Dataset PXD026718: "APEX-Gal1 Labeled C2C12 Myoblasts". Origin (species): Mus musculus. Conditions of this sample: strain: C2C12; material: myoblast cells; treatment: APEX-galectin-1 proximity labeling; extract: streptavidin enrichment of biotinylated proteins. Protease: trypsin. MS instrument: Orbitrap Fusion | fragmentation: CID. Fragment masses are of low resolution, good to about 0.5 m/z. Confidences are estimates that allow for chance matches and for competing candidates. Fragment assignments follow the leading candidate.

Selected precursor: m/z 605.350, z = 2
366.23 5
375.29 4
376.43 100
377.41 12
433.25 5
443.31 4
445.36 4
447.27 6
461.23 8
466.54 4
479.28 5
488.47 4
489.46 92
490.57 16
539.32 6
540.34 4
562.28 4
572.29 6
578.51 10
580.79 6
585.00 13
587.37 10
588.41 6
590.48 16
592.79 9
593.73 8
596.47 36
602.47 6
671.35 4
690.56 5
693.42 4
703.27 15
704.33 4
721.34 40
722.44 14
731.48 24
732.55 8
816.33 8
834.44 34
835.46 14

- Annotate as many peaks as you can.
  376.43 [y1], 489.46 [y2], 721.34 [b6], 596.47 [precursor-H2O(2+)], 834.44 [b7], 731.48 [y4], 490.57 [y2 isotope], 703.27 [b6-H2O], 835.46 [b7 isotope], 722.44 [b6 isotope], 377.41 [y1 isotope], 461.23 [b4-H2O], 732.55 [y4 isotope], 602.47 [y3], 479.28 [b4], 704.33 [b6-H2O isotope]

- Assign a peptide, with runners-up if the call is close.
  YDSLEILK(tmt)
Est. probability: 99%

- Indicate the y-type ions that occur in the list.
  y1, y2, y3 and y4.